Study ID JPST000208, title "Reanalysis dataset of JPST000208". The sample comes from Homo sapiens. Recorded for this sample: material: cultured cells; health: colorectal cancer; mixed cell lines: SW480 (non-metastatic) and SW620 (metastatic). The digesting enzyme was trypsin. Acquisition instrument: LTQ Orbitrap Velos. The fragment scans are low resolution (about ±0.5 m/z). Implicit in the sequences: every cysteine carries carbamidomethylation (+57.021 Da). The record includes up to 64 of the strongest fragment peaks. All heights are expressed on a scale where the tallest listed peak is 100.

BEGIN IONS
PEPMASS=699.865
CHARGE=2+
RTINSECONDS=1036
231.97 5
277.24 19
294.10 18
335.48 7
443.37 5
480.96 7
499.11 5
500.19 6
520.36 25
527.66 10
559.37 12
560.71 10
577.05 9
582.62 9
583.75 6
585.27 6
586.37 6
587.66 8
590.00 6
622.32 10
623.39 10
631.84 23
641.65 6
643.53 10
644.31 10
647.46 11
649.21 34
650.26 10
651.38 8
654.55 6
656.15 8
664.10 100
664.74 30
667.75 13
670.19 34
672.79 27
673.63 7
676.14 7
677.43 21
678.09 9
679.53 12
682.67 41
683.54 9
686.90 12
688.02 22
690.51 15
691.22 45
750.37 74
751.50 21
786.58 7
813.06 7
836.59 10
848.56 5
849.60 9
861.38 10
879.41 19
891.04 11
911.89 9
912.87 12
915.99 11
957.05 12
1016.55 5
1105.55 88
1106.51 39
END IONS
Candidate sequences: {"HRPEEGPPGPLGR": 0.99}
Formula: C60H95N21O18; Calculated mass: 1397.7164 Da; Intensity explained: 39%; Protein's organism: Homo sapiens; Observed mass: 1397.715 Da; Stretches of unproven order: H1-R2, P3-E4, G6-P8, G9-P10, G12-R13
Interpreted peaks: [(231.97, "y2"), (499.11, "y5"), (750.37, "y8"), (879.41, "y9"), (1105.55, "y11"), (294.10, "b2"), (520.36, "b4"), (649.21, "b5"), (527.66, "b10++"), (861.38, "y9-H2O"), (277.24, "b2-NH3"), (691.22, "prec-H2O++"), (650.26, "b5 13C"), (751.50, "y8 13C"), (1106.51, "y11 13C")]